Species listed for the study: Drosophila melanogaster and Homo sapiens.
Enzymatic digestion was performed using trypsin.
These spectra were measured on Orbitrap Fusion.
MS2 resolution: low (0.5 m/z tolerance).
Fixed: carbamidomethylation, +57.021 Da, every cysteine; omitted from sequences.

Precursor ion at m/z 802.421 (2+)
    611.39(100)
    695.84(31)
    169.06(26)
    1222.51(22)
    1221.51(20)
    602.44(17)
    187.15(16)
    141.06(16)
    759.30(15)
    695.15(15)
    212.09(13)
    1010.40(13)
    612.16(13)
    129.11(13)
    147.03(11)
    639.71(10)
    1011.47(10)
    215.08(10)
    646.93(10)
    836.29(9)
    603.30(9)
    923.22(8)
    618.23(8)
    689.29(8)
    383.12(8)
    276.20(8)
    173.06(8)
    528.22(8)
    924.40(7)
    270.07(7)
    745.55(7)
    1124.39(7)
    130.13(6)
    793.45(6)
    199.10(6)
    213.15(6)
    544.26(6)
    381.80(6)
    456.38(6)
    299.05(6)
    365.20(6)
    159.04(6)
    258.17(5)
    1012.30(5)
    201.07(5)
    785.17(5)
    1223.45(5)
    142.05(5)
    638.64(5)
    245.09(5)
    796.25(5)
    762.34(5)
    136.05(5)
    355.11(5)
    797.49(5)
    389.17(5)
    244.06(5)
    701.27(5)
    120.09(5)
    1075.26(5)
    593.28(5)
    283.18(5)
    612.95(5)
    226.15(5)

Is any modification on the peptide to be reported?
No modifications to list.

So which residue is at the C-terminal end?
Lysine [K].

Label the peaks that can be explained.
y1 147.03, y2 276.20, y3 389.17, y5 618.23, y6 689.29, y7 836.29, y8 923.22, y9 1010.40, y10 1124.39, y11 1221.51, y11(2+) 611.39, y12(2+) 646.93, y13(2+) 695.84, b2 215.08, b4 383.12, y1-18 129.11, y11-18(2+) 602.44, b4-18 365.20, a2 187.15, a4 355.11, parent-18(2+) 793.45, imm. F 120.09, y9 M+1 1011.47

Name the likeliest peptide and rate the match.
LTPAPNSSFATQLEK
Confidence: very strong, 99%
Runners-up: none in contention

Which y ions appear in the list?
y1, y2, y3, y5, y6, y7, y8, y9, y10, y11, y12 and y13.

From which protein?
LD29420p (11723, Q9VQ77, Drosophila melanogaster), residues 295 to 309.

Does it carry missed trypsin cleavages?
It has none.